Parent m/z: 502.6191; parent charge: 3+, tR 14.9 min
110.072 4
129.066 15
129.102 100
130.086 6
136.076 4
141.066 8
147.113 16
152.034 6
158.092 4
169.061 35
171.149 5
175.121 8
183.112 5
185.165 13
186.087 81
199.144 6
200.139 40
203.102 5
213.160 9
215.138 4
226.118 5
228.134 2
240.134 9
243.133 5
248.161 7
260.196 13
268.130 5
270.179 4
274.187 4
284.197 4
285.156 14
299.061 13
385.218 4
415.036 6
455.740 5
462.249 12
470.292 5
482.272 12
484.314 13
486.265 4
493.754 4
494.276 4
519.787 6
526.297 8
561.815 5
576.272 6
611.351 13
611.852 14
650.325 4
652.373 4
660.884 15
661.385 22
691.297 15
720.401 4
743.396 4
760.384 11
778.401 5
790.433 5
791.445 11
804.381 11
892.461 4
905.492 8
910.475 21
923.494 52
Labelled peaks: 147.113 is y1 +K; 248.161 is y2 +T; 385.218 is y3 +H; 482.272 is y4 +P; 923.494 is y9; 462.249 is y9²⁺; 526.297 is y10²⁺ +K; 561.815 is y11²⁺ +A; 611.351 is y12²⁺ +V; 660.884 is y13²⁺ +V; 186.087 is b2 +GQ; 285.156 is b3 +V; 129.102 is y1-H2O; 130.086 is y1-NH3; 905.492 is y9-H2O; 652.373 is y13-NH3²⁺; 169.061 is b2-NH3; 268.130 is b3-NH3; 720.401 is b8-NH3; 158.092 is a2; 270.179 is int. VVA; 110.072 is immonium H; 611.852 is y12²⁺ iso1; 661.385 is y13²⁺ iso1
Putative IDs:
  GQVVAKPGSVTPHTK	near certain
PTMs: none
Molecular formula: C66H112N20O20
Monoisotopic mass: 1504.8362 Da
Precursor error: -0.5 ppm
Cleavages seen: 9 of 14
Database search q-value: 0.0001
Stretches of unproven order: G1-Q2, P7-T11

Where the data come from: Digestion: trypsin.